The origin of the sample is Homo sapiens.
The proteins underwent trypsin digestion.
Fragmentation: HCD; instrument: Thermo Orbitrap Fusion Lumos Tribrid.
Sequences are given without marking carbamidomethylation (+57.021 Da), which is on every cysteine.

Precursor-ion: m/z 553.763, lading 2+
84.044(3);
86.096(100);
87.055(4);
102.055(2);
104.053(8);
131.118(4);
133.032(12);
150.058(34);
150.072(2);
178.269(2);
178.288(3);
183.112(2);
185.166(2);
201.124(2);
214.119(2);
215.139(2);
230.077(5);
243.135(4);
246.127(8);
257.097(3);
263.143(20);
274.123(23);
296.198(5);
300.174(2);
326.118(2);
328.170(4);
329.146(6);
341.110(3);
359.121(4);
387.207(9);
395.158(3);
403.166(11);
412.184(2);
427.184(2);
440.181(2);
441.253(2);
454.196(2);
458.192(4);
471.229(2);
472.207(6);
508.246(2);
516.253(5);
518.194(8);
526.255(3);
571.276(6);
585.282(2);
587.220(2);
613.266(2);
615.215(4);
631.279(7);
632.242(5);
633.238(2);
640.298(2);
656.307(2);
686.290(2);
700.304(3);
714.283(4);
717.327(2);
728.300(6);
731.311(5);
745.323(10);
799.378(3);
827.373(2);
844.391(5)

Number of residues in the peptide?
The peptide is 9 residues long.

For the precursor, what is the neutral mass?
1105.511 Da, from (m/z − 1.00728) × 2.

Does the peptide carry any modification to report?
None to report.

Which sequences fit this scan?
ICLEDNVLM
Posterior probability: 99%

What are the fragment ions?
Imm-E-H2O 84.044, Imm-L/I 86.096, Imm-N 87.055, Imm-E 102.055, Imm-M 104.053, y1 150.058, int NV 214.119, int LE-CO 215.139, int DN 230.077, int LE 243.135, a2 246.127, y2 263.143, b2 274.123, int DNV 329.146, int EDN-H2O 341.110, int EDN 359.121, b3 387.207, int CLE 403.166, int EDNV 458.192, int LEDN 472.207, b4 516.253, int CLED 518.194, b5-H2O 613.266, b5 631.279, a6 717.327, b6-NH3 728.300, b6 745.323, b7-NH3 827.373, b7 844.391

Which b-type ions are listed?
b2, b3, b4, b5, b6 and b7.